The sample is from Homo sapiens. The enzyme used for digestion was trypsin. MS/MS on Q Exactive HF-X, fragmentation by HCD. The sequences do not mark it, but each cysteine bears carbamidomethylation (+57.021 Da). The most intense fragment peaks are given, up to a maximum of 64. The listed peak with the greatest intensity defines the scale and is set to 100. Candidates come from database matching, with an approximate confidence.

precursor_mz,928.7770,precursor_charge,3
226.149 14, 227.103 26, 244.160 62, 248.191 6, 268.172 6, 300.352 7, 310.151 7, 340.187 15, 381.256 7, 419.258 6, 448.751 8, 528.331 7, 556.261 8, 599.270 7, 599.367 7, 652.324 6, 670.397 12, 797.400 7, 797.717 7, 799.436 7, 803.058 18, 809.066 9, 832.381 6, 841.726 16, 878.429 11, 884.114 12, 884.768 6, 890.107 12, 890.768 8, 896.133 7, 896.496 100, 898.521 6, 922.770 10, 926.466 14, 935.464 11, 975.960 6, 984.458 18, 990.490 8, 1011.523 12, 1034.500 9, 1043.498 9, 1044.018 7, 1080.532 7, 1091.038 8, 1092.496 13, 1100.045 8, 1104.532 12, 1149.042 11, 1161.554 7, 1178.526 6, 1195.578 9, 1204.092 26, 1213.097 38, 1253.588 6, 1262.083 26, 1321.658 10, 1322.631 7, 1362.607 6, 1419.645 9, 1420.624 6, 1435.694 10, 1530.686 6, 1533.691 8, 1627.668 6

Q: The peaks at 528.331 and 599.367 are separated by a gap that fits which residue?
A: The interval measures 71.036 and matches alanine (A), residue mass 71.037.

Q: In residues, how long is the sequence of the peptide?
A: 25 residues.

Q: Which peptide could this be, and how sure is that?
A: EK[Label:2H(4)]PELSEPSHLNGPSS[Phospho]DPEAAFLSR[Label:13C(6)]
P(correct): 90%
Also possible: EK[Label:2H(4)]PELSEPSHLNGPS[Phospho]SDPEAAFLSR[Label:13C(6)] 10%
Same sequence; the site is what is uncertain.

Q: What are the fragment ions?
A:
227.103,int PE
244.160,b2-18
268.172,y2
340.187,int PEL
381.256,y3
448.751,y8(2+)
528.331,y4
556.261,int PELSE
599.367,y5
670.397,y6
799.436,y7
841.726,y23(3+)
896.133,precursor-98(3+)
896.496,y8
922.770,precursor-18(3+)
935.464,y18-98(2+)
984.458,y18(2+)
1011.523,y9
1043.498,y20-98(2+)
1080.532,y10-98
1092.496,y20(2+)
1100.045,y21-98(2+)
1149.042,y21(2+)
1178.526,y10
1213.097,y23-98(2+)
1253.588,b24-98(2+)
1262.083,y23(2+)
1321.658,y13-98
1362.607,y12
1419.645,y13
1435.694,y14-98
1533.691,y14